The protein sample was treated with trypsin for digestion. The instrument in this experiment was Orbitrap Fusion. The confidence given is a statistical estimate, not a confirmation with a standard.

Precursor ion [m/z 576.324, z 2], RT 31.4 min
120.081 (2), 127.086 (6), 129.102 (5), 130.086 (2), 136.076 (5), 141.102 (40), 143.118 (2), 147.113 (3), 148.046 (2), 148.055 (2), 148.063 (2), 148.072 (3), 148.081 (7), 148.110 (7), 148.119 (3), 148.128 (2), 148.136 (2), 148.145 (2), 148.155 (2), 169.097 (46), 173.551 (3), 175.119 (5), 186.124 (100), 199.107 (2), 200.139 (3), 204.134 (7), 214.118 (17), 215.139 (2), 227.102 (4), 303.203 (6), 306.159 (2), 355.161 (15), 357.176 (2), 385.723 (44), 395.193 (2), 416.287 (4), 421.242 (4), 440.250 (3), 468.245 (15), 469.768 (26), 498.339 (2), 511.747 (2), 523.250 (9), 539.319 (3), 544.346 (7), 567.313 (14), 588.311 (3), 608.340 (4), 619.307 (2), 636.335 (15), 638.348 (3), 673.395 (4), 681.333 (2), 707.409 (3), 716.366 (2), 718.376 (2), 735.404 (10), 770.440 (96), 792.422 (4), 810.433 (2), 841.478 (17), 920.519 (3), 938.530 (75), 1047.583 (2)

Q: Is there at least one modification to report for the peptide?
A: No modification to report.

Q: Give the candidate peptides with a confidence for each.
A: NVPAPEQIVGK [very strong, 99%]

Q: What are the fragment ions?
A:
  129.10 y1-H2O
  130.09 y1-NH3
  141.10 internal PA-CO
  147.11 y1
  169.10 internal PA
  186.12 a2
  199.11 internal PE-CO
  204.13 y2
  214.12 b2
  227.10 internal PE
  303.20 y3
  355.16 internal PEQ
  385.72 y7^2+
  395.19 internal PAPE
  416.29 y4
  421.24 y8^2+
  468.25 internal PEQI
  469.77 y9^2+
  523.25 internal PAPEQ
  544.35 y5
  567.31 internal PEQIV
  636.34 internal PAPEQI
  770.44 y7
  841.48 y8
  920.52 y9-H2O
  938.53 y9

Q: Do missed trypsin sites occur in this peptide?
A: Zero.